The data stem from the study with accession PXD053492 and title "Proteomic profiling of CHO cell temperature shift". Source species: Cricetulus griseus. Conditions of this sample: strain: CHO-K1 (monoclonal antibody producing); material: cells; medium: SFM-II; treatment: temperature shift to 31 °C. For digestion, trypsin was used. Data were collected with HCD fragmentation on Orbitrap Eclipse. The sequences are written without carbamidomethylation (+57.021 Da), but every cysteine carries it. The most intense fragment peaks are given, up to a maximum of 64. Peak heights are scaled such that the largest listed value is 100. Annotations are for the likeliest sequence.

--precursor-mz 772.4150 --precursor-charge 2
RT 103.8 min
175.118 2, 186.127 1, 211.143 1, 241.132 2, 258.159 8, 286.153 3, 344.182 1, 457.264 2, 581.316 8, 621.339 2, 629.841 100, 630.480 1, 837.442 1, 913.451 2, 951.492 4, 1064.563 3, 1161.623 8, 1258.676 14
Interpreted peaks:
175.118 → y_1
837.442 → y_7
951.492 → y_8
1064.563 → y_9
1161.623 → y_10
581.316 → y_10 2+
1258.676 → y_11
629.841 → y_11 2+
286.153 → b_2
258.159 → a_2
211.143 → int. PL
Peptide call: WVPPLNSELYGLR (prob. 99%)
Chemical formula: C73H110N18O19
Theoretical neutral mass: 1542.8195 Da